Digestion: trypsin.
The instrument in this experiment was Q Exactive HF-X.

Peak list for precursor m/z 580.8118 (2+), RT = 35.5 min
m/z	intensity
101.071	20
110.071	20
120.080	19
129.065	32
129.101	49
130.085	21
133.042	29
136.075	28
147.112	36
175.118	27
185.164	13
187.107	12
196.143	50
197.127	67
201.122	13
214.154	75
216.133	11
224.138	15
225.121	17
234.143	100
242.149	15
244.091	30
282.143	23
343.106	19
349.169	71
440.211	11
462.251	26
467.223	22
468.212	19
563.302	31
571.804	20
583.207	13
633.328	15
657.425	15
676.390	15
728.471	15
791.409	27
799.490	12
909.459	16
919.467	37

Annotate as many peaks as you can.
147.112 is y1 | 234.143 is y2 | 349.169 is y3 | 462.251 is y4 | 563.302 is y5 | 676.390 is y6 | 791.409 is y7 | 919.467 is y9 | 242.149 is b2 | 129.101 is y1-H2O | 130.085 is y1-NH3 | 216.133 is y2-H2O | 224.138 is b2-H2O | 225.121 is b2-NH3 | 282.143 is b3-NH3 | 467.223 is b5-H2O | 909.459 is b9-H2O | 101.071 is a1 | 214.154 is a2 | 571.804 is p-H2O(2+) | 129.065 is internal GA | 244.091 is internal GAD

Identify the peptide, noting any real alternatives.
QIGADLTIN[Deamidated]SK
Probability: 99%

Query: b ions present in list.
b2.